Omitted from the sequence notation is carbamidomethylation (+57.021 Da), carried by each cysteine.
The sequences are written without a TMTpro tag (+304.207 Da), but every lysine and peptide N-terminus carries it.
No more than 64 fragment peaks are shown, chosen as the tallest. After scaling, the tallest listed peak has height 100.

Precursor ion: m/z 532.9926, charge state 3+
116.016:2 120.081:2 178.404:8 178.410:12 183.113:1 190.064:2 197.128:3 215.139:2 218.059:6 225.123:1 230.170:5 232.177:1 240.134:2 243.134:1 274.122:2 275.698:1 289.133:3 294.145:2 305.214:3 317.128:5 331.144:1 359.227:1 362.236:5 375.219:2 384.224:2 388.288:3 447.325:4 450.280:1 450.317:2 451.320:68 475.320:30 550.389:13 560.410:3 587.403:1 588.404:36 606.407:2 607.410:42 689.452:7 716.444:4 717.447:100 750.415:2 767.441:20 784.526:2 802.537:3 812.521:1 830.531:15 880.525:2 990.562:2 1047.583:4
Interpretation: GLLEICGVK (high, 99%)
Formula: C59[13C]14H127N13[15N]4O19S | Precursor error: -0.4 ppm | Explained intensity: 87% | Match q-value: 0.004 | Source protein: Prostaglandin reductase 1 (PTGR1, Q14914) | Species: Homo sapiens | Observed mass: 1595.956 Da | Residues the ladder does not order: none
Explained peaks: y1 451.320, y2 550.389, y2^2+ 275.698, y3 607.410, y4 767.441, y4^2+ 384.224, y5 880.525, b1 362.236, b2 475.320, b3 588.404, b4 717.447, b5 830.531, b6 990.562, b7 1047.583, y4-17 750.415, b5-18 812.521, a2 447.325, a3 560.410, a4 689.452, a5 802.537, int. CG-28 190.064, int. LE-28 215.139, int. CG 218.059, int. LE-18 225.123, int. LE 243.134, int. IC 274.122, int. CGV 317.128, int. ICG 331.144, whole tag 305.214

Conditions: Organism(s): Homo sapiens. The protein sample was treated with trypsin for digestion. Spectra were recorded on Orbitrap Fusion Lumos using HCD fragmentation.